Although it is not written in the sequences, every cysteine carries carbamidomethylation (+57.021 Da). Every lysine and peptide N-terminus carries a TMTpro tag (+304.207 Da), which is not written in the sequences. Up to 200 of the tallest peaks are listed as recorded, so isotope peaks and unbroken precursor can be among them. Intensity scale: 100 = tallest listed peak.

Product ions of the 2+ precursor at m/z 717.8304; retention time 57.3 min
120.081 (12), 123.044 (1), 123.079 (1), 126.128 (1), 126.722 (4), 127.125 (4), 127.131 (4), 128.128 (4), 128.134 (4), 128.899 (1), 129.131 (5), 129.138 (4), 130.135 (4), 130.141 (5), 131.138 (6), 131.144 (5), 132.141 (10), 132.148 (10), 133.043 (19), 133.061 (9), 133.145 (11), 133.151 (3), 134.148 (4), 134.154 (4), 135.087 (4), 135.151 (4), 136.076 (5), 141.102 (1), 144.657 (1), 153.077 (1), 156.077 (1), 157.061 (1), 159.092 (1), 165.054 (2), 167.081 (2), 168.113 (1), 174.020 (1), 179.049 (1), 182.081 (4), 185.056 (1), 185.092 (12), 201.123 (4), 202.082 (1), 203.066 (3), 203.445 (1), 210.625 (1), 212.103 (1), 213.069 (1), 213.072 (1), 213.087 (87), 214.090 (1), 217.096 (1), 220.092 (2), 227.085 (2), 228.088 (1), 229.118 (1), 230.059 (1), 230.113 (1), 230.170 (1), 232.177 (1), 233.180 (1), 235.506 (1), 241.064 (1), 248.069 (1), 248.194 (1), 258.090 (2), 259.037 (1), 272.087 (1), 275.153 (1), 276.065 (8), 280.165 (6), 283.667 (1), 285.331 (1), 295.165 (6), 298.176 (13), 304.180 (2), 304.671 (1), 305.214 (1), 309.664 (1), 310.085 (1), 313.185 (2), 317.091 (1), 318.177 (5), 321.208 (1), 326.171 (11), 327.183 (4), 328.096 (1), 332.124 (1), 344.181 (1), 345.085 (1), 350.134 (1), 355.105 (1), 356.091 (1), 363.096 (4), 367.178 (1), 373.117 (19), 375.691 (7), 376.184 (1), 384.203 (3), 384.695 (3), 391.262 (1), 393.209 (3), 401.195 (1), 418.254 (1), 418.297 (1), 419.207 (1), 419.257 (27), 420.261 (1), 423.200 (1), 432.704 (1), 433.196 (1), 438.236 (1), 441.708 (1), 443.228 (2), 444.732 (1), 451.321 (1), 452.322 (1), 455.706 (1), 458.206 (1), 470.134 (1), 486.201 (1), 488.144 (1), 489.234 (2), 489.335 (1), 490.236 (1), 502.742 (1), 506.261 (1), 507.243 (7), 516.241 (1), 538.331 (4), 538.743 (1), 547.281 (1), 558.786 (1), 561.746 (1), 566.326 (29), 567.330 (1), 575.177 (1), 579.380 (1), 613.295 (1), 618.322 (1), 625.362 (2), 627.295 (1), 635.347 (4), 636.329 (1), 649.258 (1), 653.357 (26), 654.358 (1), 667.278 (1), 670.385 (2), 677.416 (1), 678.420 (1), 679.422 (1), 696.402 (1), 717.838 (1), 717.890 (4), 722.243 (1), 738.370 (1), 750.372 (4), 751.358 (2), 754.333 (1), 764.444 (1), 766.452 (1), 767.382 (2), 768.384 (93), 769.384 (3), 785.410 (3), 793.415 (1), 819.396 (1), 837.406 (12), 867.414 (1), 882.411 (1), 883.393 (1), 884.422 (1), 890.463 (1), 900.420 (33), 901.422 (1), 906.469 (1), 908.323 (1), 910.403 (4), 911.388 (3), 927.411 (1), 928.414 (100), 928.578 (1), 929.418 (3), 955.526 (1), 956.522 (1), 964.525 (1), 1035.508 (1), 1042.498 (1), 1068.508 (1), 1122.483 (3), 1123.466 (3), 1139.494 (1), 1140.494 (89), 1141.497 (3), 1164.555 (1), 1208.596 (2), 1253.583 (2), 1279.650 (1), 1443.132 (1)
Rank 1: NFSDCPDIY [0.99]
Chemical formula: C57[13C]7H92N12[15N]2O21S | Calculated mass: 1433.6458 Da | Intensity explained: 81% | Bond coverage: 7 of 8 | Source protein: Oxysterol-binding protein-related protein 2 (Osbpl2, Q8BX94) | Location: 476-484 | Species: Mus musculus | Measured neutral mass: 1433.646 Da | Order not fixed by the main ion series: P6-D7
Annotated peaks: 182.081 y1, 295.165 y2, 507.243 y4, 667.278 y5, 419.257 b1, 566.326 b2, 653.357 b3, 768.384 b4, 928.414 b5, 1140.494 b7, 1253.583 b8, 489.234 y4-H2O, 649.258 y5-H2O, 635.347 b3-H2O, 636.329 b3-NH3, 750.372 b4-H2O, 751.358 b4-NH3, 910.403 b5-H2O, 911.388 b5-NH3, 1122.483 b7-H2O, 1123.466 b7-NH3, 391.262 a1, 538.331 a2, 625.362 a3, 900.420 a5, 185.056 internal-SD-H2O, 185.092 internal-PD-CO, 201.123 internal-DI-CO, 203.066 internal-SD, 213.087 internal-PD, 229.118 internal-DI, 248.069 internal-DC-CO, 258.090 internal-CP, 276.065 internal-DC, 326.171 internal-PDI, 332.124 internal-FSD-H2O, 345.085 internal-SDC-H2O, 350.134 internal-FSD, 363.096 internal-SDC, 373.117 internal-DCP, 486.201 internal-CPDI, 488.144 internal-DCPD, 120.081 imm(F), 133.043 imm(C(cam)), 136.076 imm(Y), 305.214 intact tag, 126.128 reporter ion, 127.125 reporter ion, 127.131 reporter ion, 128.128 reporter ion, 128.134 reporter ion, 129.131 reporter ion, 129.138 reporter ion, 130.135 reporter ion, 130.141 reporter ion, 131.138 reporter ion, 131.144 reporter ion, 132.141 reporter ion, 132.148 reporter ion, 133.145 reporter ion, 133.151 reporter ion, 134.148 reporter ion, 134.154 reporter ion, 135.151 reporter ion, 214.090 internal-PD iso1, 420.261 b1 iso1, 490.236 y4-H2O iso1, 567.330 b2 iso1, 654.358 b3 iso1, 769.384 b4 iso1, 901.422 a5 iso1, 929.418 b5 iso1, 1141.497 b7 iso1

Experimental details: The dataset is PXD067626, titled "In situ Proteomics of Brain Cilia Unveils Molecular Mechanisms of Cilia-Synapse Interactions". Taxon: Mus musculus. The digestion used trypsin. Fragmentation | HCD.